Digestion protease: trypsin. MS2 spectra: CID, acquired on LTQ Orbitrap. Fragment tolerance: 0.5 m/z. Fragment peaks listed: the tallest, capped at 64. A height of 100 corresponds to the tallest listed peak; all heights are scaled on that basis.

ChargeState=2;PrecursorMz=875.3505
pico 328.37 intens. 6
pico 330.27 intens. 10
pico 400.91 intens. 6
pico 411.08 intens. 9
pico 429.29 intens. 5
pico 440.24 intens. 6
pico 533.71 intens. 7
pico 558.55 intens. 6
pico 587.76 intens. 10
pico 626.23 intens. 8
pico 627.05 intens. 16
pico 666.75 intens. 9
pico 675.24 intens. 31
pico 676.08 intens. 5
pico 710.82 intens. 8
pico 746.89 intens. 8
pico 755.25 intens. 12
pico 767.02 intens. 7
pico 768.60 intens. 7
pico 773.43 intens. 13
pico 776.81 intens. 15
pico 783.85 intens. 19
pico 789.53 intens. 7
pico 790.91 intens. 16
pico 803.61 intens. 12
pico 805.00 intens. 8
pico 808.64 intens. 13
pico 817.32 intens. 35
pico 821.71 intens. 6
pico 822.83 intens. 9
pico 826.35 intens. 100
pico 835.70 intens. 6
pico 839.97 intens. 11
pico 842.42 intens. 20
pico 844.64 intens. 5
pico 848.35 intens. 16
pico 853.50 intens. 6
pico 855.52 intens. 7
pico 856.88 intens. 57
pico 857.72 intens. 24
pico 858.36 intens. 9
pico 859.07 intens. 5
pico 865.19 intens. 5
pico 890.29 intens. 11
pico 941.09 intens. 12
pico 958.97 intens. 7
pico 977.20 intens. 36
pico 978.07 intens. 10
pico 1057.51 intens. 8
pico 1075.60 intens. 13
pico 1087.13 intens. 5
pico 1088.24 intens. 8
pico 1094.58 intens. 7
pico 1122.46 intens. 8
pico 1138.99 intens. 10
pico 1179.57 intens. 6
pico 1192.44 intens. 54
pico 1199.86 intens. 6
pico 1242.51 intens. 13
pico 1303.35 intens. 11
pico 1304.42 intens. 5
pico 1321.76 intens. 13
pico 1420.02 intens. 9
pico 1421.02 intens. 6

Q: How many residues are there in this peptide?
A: 15 residues long.

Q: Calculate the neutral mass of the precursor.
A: 1748.686 Da; that is (m/z − 1.00728) times 2.

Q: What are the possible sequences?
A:
#1 ETVVESQSSQS(ph)PS(ph)PK - confident, 98%

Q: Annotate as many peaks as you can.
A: 330.27 (b3), 411.08 (y3), 429.29 (b4), 440.24 (y8-H3PO4^2+), 558.55 (b5), 675.24 (y5), 676.08 (y5 isotope), 710.82 (y12^2+), 755.25 (b7-H2O), 773.43 (b7), 826.35 (precursor-H3PO4^2+), 842.42 (b8-H2O), 890.29 (y7), 977.20 (y8), 978.07 (y8 isotope), 1057.51 (b10-H2O), 1075.60 (b10), 1094.58 (y10-H3PO4), 1192.44 (y10), 1242.51 (b11), 1321.76 (b12-H2O or y11)